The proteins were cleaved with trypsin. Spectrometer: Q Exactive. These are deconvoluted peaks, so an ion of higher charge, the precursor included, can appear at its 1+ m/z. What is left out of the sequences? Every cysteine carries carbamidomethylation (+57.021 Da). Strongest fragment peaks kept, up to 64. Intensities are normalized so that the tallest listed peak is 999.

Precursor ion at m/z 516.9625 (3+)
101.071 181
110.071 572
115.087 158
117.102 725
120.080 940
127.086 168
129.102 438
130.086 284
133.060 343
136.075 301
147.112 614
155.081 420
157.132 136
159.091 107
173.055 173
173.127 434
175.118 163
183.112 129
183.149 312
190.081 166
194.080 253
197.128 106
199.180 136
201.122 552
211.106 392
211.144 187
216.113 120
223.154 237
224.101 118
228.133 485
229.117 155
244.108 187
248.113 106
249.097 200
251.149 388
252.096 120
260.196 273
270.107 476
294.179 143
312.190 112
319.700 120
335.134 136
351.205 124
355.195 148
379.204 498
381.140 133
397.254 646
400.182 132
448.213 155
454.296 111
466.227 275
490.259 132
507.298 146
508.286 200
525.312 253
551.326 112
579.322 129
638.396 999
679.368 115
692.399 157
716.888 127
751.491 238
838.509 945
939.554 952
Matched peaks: imm. Q 101.071, imm. H 110.071, y1-H2O 129.102, y1-NH3 130.086, y1 147.112, b2-NH3 211.106, b2 228.133, y2 260.196, internal DGP 270.107, internal PLT-H2O 294.179, internal PLT 312.190, y5(2+) 319.700, internal LQH 379.204, y3 397.254, b4 400.182, y4-H2O 507.298, y4-NH3 508.286, y4 525.312, y5 638.396, y13-NH3(2+) 716.888, y7 838.509, y8 939.554
Peptide call: VQDGPLTSILQHIK (very strong, 99%)
Mods: none
Elemental formula: C69H117N19O21
Calculated monoisotopic mass: 1547.8671 Da
Backbone bonds with an ion: 9 of 13
Precursor neutral mass: 1547.866 Da
Order not shown by the fragments: V1-Q2, D3-G4, P5-L6, S8-I9